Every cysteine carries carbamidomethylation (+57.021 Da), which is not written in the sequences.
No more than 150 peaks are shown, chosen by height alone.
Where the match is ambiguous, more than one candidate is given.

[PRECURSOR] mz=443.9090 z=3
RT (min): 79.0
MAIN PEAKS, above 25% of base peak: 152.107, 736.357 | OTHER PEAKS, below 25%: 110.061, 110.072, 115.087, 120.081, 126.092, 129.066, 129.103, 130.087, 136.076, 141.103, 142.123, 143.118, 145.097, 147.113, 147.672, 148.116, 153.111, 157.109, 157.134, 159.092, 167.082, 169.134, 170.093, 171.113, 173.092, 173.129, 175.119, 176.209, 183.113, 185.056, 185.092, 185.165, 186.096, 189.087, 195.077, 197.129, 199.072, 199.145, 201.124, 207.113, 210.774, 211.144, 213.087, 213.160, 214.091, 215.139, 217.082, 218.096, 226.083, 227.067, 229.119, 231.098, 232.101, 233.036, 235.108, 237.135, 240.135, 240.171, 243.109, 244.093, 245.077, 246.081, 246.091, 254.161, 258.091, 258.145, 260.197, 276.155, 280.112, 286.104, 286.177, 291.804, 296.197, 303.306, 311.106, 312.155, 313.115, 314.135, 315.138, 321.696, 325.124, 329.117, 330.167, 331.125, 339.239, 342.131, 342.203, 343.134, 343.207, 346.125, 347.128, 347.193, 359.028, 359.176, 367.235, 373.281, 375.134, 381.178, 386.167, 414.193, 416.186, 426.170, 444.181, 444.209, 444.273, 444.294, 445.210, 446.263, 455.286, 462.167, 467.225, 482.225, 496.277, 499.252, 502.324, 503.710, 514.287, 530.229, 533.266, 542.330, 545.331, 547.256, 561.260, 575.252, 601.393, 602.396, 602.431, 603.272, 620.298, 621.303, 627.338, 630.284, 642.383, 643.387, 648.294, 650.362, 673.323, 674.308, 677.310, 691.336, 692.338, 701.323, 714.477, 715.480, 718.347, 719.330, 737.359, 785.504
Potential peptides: {"ISENMIPVVAEK": "90%"}
Modified residues: none
Error: +3.1 ppm
Explained intensity: 15%
Backbone bonds with an ion: 9 of 11
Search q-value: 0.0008
Protein match: Carboxylesterase 1D (Ces1d, Q8VCT4)
Precursor neutral mass: 1328.705 Da
Order not fixed by the main ion series: I1-S2, N4-M5
What each peak is:
y6 642.383
y1-H2O 129.103
y1 147.113
y3 347.193
y4 446.263
b2 201.124
y1-NH3 130.087
y6 isotope 643.387
y2-H2O 258.145
y5 545.331
b5 575.252
y2 276.155
a2 173.129
b2-H2O 183.113
b3-H2O 312.155
b3 330.167
y6++ 321.696
y1 isotope 148.116
a5 547.256

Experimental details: The sample analysed here came from Mus musculus. Sample details: strain: C57BL/6J; material: isolated lung alveolar type 2 cells; genotype: Sftpc I73T knock-in with Emc3 deletion in AT2 cells (I73T/CreERT;Emc3 flox/flox). The digest was prepared with trypsin. The measurements used Q Exactive HF as the mass spectrometer and HCD for fragmentation.